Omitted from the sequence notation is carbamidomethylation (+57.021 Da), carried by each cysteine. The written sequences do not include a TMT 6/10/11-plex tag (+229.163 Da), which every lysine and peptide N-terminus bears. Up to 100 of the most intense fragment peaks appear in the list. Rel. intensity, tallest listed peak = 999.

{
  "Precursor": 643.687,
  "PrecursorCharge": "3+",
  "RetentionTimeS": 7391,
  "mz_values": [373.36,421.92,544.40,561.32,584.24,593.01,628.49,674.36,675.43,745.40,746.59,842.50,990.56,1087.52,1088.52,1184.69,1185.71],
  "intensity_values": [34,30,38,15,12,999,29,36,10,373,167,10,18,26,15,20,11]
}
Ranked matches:
1) LAFLAPPPQEEFQGR	highly likely, 90%
Modifications: only the fixed ones; Elemental formula: C87[13C]4H138N21[15N]O24; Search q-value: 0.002; Taxon: Paratrimastix pyriformis; Neutral mass: 1928.039 Da; Specificity: one end was not made by the enzyme; Order not fixed by the main ion series: L1-F3, P8-R15
Ions assigned: b5^2 373.36; b6^2 421.92; y9^2 544.40; b3 561.32; y10^2 593.01; y11^2 628.49; b4 674.36; b4 13C 675.43; b5 745.40; b5 13C 746.59; b6 842.50; y8 990.56; y9 1087.52; y9 13C 1088.52; y10 1184.69; y10 13C 1185.71

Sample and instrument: Organism: Paratrimastix pyriformis. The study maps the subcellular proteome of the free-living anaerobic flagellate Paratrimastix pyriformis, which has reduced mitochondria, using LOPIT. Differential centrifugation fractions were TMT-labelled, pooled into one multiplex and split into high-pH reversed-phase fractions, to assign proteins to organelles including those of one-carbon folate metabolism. Sample details: material: cells; tmt channels: differential centrifugation subcellular fractions (LOPIT). Cleaved with trypsin. Spectra from Orbitrap Fusion, fragmentation method CID. Fragment m/z values are accurate only to about 0.5.